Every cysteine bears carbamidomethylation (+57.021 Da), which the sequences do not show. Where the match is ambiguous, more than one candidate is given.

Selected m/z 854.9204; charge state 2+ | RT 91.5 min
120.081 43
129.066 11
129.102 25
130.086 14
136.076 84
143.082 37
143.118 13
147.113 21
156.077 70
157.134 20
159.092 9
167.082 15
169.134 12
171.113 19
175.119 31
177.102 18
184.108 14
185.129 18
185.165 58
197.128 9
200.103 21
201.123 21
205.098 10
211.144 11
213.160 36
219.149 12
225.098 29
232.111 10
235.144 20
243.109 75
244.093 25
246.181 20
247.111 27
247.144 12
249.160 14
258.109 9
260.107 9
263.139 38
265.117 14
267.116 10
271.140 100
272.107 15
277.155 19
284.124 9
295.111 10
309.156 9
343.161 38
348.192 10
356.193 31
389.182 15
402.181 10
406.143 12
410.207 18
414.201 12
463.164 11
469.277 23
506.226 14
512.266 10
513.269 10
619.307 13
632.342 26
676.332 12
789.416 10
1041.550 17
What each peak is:
- 136.076: imm(Y)
- 143.082: b2
- 156.077: y1
- 225.098: y2-H2O
- 243.109: y2
- 271.140: b3
- 343.161: internal-NEV
- 356.193: y3
- 402.181: b4
- 414.201: internal-GINE
- 469.277: y4
- 506.226: internal-NEVY
- 632.342: y5
Sequence: AAQMYGINEVYLISH
P(correct): 0.99
Modifications: none
Molecular formula: C77H117N19O23S
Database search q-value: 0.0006
Precursor neutral mass: 1707.826 Da
Termini: one end was not made by the enzyme

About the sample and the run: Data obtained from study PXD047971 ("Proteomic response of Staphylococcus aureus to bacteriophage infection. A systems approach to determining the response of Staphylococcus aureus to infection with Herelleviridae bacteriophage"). The origin of the sample is Staphylococcus aureus. Conditions of this sample: strain: SA191REV (sequence type 239); material: cells; medium: LB. The proteins underwent trypsin digestion. Measurements were performed with Q Exactive HF as the instrument.